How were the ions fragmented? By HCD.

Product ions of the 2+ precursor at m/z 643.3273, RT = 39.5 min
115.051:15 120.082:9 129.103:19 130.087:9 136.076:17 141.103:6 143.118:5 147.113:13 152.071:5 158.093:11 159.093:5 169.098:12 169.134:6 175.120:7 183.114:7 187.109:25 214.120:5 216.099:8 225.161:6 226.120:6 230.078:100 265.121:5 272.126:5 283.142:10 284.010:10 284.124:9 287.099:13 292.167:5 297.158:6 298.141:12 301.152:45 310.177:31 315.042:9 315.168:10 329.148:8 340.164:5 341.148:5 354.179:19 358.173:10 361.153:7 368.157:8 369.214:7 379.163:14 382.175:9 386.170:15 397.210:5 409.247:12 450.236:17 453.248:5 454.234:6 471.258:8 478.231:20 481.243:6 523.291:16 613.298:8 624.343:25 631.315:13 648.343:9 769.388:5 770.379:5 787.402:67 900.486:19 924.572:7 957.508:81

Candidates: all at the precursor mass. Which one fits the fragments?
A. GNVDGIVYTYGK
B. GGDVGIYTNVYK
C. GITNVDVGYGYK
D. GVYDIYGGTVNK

GGDVGIYTNVYK, listed as B. Count the b and y ions that match: 4 for A, 12 for B, 2 for C and 1 for D.

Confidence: high, 99%
Peak labels:
b3	230.078
y8	957.508
y6	787.402
a4	301.152
y2	310.177
y5	624.343
int. YTNV	478.231
y7	900.486
y1-H2O	129.103
Imm-Y	136.076
y4	523.291
b2	115.051
b5	386.170
int. YTN	379.163
y1	147.113
y3	409.247
int. TNV	315.168
a5	358.173
y1-NH3	130.087
b4	329.148
int. TN	216.099
b5-H2O	368.157
int. YTN-H2O	361.153
int. TNV-H2O	297.158
b6-H2O	481.243
y6-H2O	769.388
y6-NH3	770.379
int. YT	265.121
y2-H2O	292.167
int. NV	214.120
int. GDV	272.126